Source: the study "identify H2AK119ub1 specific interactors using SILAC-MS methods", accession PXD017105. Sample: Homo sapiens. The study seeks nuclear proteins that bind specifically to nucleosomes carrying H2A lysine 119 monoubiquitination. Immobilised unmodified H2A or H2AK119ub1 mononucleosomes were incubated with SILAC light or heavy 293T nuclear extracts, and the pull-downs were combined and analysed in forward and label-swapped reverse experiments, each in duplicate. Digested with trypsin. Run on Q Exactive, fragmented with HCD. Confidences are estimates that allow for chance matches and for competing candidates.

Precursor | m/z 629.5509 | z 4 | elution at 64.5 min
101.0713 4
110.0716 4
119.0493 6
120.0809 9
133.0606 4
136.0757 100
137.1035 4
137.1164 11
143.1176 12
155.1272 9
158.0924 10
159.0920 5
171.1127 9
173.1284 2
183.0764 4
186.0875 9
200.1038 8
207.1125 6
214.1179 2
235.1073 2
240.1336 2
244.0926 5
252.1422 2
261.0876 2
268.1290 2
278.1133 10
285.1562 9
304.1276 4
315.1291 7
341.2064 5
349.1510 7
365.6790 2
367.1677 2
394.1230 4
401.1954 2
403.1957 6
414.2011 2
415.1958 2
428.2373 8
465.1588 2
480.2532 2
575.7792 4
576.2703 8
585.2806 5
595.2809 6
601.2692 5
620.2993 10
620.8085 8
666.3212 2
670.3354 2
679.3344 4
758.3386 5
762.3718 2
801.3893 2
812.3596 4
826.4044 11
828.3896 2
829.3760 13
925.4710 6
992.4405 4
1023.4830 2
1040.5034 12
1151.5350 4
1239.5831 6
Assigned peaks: 155.1272: y1; 341.2064: y2; 428.2373: y3; 679.3344: y5; 826.4044: y6; 925.4710: y7; 1040.5034: y8; 1239.5831: y10; 620.2993: y10++; 762.3718: y13++; 480.2532: b4; 595.2809: b5; 758.3386: b6; 829.3760: b7; 415.1958: b7++; 992.4405: b8; 137.1164: y1-H2O; 1023.4830: y8-NH3; 1151.5350: y9-NH3; 575.7792: y9-H2O++; 576.2703: y9-NH3++; 812.3596: b7-NH3; 143.1176: int(AV-CO); 158.0924: int(NA-CO); 171.1127: int(AV); 186.0875: int(NA); 200.1038: int(AQ); 207.1125: int(YA-CO); 235.1073: int(YA); 244.0926: int(QD); 252.1422: int(DK[Label:13C(6)15N(2)]); 278.1133: int(YN); 285.1562: int(NAV); 315.1291: int(AQD); 349.1510: int(AYN); 367.1677: int(DK[Label:13C(6)15N(2)]D); 394.1230: int(DDY); 465.1588: int(DDYA); 101.0713: Imm-Q; 110.0716: Imm-H; 120.0809: Imm-F; 136.0757: Imm-Y; 159.0920: Imm-W
Ranking:
* LDK[Label:13C(6)15N(2)]DDYAYNAVAQDVFNHSWK[Label:13C(6)15N(2)] - 0.99
Share of listed intensity explained: 84%
Protein: TATA box-binding protein-associated factor RNA polymerase I subunit A (TAF1A, Q15573)
Protein positions: 201-221
Protein's organism: Homo sapiens
Neutral mass: 2514.174 Da
Order taken from the database: L1-D4, N9-V11, A12-Q13, N17-H18